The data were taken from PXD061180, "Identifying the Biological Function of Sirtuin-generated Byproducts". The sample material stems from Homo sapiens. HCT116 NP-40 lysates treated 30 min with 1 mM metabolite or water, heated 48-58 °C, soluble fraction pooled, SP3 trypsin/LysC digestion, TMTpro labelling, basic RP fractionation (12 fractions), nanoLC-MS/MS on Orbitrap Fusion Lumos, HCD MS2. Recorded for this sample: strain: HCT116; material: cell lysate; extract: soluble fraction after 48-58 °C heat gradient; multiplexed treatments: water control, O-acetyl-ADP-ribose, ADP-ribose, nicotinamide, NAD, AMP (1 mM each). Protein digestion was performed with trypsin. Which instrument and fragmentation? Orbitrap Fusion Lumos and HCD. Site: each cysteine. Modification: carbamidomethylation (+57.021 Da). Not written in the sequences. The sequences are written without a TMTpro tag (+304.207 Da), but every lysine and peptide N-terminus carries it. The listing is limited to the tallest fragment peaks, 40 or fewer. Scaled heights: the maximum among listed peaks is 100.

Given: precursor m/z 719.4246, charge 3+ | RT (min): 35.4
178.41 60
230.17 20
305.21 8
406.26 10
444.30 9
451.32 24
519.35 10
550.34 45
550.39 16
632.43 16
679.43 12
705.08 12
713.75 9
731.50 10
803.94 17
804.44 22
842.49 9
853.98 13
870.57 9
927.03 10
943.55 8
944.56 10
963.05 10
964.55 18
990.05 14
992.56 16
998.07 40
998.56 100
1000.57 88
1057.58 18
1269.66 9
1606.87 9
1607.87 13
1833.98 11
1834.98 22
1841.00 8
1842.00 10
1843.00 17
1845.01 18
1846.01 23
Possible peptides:
1. TLIVRPDNTYEVK - confident, 99%
Modifications: only the fixed ones; Elemental formula: C85[13C]14H164N20[15N]4O28; Theoretical neutral mass: 2155.2498 Da; Backbone bonds with an ion: 11 of 12; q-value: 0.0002; Source protein: Calreticulin (CALR, P27797); Residues: 173-185; Taxon: Homo sapiens; Neutral mass: 2155.252 Da; Peptide ends: one end was not made by the enzyme
Peak annotations:
451.32: y1
550.39: y2
679.43: y3
842.49: y4
943.55: y5
1057.58: y6
1269.66: y8
406.26: b1
519.35: b2
632.43: b3
731.50: b4
444.30: b5++
550.34: b7++
1606.87: b11
803.94: b11++
870.57: b5-NH3
713.75: precursor-NH3+++
305.21: cleaved tag
804.44: b11++ isotope
1607.87: b11 isotope